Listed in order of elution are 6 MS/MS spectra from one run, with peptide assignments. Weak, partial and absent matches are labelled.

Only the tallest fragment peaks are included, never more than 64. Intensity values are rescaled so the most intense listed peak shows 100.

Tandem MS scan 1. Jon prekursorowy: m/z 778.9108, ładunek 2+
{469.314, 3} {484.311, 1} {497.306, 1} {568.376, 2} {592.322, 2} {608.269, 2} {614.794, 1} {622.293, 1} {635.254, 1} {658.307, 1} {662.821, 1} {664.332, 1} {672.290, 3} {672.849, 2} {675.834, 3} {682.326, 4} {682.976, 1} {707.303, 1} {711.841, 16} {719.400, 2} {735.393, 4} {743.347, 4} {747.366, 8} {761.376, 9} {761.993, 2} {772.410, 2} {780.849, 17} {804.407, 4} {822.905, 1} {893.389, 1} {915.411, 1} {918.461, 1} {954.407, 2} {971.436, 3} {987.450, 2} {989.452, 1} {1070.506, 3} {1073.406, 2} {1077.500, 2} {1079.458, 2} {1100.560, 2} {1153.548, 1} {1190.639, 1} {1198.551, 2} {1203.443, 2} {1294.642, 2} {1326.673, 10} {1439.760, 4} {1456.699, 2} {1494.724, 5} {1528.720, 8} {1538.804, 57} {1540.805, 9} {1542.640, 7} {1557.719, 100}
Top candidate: unknown

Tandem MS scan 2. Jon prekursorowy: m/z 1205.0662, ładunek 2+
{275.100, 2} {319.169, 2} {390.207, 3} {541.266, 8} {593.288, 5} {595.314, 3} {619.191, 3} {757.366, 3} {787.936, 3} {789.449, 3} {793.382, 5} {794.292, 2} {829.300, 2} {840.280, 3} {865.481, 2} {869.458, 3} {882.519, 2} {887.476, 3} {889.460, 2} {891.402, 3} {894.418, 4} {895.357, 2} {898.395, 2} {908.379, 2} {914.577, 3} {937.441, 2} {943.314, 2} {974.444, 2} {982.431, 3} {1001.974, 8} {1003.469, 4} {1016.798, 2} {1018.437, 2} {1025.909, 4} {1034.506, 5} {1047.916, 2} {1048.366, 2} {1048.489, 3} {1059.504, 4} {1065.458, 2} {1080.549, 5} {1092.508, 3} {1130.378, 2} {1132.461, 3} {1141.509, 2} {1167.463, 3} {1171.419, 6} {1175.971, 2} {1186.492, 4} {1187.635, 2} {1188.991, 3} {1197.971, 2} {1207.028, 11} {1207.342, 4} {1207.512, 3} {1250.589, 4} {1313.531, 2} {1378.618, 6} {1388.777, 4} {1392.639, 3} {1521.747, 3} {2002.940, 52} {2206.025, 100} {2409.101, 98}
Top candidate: unassigned

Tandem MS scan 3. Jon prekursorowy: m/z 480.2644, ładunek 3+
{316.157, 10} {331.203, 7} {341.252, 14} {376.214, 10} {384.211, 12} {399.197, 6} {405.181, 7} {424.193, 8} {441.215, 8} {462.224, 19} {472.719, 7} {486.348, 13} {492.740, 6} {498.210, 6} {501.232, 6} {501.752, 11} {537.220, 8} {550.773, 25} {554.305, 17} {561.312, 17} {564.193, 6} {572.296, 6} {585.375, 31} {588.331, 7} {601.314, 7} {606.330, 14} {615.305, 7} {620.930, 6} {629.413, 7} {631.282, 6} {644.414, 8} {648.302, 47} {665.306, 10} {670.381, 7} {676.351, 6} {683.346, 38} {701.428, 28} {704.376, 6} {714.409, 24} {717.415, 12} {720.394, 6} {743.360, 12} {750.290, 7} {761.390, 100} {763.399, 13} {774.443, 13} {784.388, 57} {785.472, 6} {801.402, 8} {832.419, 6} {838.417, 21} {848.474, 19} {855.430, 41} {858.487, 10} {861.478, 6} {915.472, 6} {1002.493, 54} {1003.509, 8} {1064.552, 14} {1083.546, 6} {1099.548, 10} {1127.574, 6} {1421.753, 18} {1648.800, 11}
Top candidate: unassigned
A peptide near this m/z would explain some peaks: KLVPFATELHER, charge 3, m/z 480.60; its peaks: 341.252 b3, 554.305 y4, 585.375 b5, 683.346 y5, 855.430 y7, 1099.548 y9

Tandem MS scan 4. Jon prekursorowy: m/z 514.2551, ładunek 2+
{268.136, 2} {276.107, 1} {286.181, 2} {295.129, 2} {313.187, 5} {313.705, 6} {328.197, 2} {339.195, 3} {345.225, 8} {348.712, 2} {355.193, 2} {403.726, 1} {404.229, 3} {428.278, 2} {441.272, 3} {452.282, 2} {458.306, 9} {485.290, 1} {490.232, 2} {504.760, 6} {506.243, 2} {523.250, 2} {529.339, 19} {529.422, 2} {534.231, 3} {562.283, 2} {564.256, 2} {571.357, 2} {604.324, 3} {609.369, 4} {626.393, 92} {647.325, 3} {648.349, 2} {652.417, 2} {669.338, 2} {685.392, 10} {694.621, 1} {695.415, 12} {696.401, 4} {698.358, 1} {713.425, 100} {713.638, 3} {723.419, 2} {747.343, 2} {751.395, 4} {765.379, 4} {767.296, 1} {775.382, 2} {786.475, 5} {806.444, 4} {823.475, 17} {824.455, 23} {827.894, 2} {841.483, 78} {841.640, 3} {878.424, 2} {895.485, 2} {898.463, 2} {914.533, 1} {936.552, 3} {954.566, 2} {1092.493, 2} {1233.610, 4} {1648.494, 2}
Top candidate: unknown

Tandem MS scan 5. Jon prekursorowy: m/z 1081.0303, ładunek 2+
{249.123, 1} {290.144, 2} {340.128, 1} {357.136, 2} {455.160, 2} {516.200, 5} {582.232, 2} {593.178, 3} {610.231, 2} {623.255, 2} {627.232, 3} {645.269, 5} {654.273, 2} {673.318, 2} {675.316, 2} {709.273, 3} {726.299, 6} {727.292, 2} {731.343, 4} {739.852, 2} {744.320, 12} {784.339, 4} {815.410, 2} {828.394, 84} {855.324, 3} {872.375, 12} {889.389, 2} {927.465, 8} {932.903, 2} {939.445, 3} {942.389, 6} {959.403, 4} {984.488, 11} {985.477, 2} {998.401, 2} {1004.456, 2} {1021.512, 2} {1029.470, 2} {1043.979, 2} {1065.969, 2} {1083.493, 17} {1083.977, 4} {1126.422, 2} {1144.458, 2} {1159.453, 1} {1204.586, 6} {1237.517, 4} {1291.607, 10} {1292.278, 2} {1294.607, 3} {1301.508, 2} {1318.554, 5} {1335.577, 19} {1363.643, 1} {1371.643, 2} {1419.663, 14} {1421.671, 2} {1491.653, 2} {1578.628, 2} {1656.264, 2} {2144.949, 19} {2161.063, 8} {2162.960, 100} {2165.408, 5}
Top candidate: unidentified
A peptide near this m/z would explain some peaks: AENNSEVGASGYGVPGPTWDR, charge 2, m/z 1081.98; its peaks: 290.144 y2, 731.343 y6, 744.320 b7, 828.394 y7, 872.375 b9, 927.465 y8, 959.403 b10, 984.488 y9, 1291.607 y12, 1335.577 b14, 1419.663 y14

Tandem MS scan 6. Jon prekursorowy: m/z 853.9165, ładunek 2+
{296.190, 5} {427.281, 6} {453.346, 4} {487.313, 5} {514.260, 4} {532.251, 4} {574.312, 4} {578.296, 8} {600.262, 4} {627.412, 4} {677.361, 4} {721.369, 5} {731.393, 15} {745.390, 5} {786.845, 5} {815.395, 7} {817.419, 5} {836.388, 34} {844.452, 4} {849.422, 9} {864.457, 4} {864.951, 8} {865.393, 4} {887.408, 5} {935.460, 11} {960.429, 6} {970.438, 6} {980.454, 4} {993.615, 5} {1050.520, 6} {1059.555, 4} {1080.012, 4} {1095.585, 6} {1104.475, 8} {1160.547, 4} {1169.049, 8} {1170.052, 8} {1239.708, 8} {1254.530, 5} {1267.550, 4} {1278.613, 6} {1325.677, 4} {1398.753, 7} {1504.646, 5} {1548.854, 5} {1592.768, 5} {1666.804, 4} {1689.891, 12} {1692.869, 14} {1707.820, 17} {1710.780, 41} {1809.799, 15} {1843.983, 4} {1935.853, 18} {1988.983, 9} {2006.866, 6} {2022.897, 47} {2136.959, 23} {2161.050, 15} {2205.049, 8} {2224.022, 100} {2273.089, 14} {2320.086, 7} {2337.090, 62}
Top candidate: not identified

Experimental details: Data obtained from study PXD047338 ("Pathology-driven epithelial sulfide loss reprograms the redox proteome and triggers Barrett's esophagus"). Organism(s): Homo sapiens. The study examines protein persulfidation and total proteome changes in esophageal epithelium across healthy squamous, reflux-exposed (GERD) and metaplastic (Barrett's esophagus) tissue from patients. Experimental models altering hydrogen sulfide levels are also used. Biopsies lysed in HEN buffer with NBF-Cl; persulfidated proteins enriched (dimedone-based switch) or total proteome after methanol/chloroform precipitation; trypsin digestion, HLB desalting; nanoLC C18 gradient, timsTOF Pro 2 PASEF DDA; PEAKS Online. Recorded for this sample: material: esophageal biopsy. The sample was digested using trypsin. The measurements were made on timsTOF Pro 2.